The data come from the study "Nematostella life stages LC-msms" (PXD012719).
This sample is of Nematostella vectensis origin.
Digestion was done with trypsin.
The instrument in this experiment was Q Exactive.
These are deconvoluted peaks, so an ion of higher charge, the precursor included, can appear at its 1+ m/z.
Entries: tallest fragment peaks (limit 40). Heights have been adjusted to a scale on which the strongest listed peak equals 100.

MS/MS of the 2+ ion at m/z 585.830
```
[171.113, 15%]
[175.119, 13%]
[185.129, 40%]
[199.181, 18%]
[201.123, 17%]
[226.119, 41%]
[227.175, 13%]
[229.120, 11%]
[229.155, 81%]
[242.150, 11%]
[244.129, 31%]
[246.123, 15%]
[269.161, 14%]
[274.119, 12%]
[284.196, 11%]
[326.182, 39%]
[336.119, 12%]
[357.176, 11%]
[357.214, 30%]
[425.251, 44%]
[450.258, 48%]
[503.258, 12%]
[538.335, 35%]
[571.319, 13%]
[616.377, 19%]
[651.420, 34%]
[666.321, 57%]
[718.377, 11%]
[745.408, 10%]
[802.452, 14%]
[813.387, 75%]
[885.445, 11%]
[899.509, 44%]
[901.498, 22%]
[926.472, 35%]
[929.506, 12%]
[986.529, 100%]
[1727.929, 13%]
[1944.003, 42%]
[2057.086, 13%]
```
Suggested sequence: ALGDYLIVGLH - confident
Chemical formula: C55H87N13O15
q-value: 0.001
Species: Nematostella vectensis
Cleavage: one end was not made by the enzyme
Marked peaks:
b2 185.129
b3 242.150
y2 269.161
y3 326.182
internal GDY 336.119
b4 357.176
y4 425.251
y5 538.335
y6 651.420
y8 929.506
y9 986.529